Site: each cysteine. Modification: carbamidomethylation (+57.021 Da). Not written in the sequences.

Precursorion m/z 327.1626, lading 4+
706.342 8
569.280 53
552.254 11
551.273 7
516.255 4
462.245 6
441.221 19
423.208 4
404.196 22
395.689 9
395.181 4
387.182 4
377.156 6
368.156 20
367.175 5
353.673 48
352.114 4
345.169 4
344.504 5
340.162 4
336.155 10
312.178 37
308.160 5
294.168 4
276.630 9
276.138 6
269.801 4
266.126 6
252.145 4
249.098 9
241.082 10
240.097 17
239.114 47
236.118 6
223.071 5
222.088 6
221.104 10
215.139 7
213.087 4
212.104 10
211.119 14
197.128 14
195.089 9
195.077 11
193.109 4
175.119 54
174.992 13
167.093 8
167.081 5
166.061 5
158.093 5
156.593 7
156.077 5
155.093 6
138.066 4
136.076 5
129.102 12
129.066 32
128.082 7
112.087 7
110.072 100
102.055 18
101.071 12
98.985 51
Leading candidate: QQELTHQEHR (confidence 0.99)
Monoisotopic mass: 1304.6222 Da; Precursor mass error: -0.7 ppm; Backbone bonds with an ion: 6 of 9; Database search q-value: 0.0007; Organism: Homo sapiens; Precursor neutral mass: 1304.621 Da
Peak annotations:
a1	101.071
imm E	102.055
imm H	110.072
imm R-NH3	112.087
y2++	156.593
y1-NH3	158.093
y1	175.119
internal LT-H2O	197.128
internal LT	215.139
y5+++	236.118
b2-H2O	239.114
b2-NH3	240.097
internal HQ	266.126
y6+++	269.801
y4-H2O++	276.138
y4-NH3++	276.630
y2-H2O	294.168
y2	312.178
y5++	353.673
internal THQ	367.175
b3-H2O	368.156
y6++	404.196
y3-H2O	423.208
y3	441.221
y8-H2O++	516.255
y4-H2O	551.273
y4-NH3	552.254
y4	569.280
y5	706.342

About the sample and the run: Sample origin: Homo sapiens. Conditions of this sample: material: prostate tissue; clinical group: benign prostatic hyperplasia. Digestion of the proteins employed trypsin. The instrument in this experiment was Q Exactive; ions were fragmented by HCD.